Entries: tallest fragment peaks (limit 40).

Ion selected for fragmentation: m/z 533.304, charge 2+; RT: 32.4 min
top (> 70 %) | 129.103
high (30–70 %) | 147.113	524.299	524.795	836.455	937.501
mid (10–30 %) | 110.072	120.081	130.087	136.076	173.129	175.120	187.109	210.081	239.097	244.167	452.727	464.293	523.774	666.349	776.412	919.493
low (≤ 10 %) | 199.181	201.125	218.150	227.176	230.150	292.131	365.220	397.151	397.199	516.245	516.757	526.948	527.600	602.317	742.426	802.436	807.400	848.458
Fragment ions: imm. F = 120.081, y1-H2O = 129.103, y1-NH3 = 130.087, y1 = 147.113, y2-NH3 = 201.125, y2 = 218.150, b2 = 230.150, y3 = 365.220, y4 = 464.293, precursor-H2O++ = 524.299, precursor-NH3++ = 524.795, b6 = 602.317, y6 = 666.349, y8 = 836.455, b8 = 848.458, b9 = 919.493, y9 = 937.501
Likeliest peptide: KTGISDVFAK
Match probability: 99%
Chemical formula: C48H80N12O15
Monoisotopic mass: 1064.5866 Da
Share of listed intensity explained: 64%
Backbone bonds with an ion: 7 of 9
Protein match: Nucleolin (NCL, P19338)
Position in protein: 324-333
Species: Homo sapiens
Order not fixed by the main ion series: G3-I4, S5-D6

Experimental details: This sample is of Homo sapiens origin. Note that fragmentation was by HCD.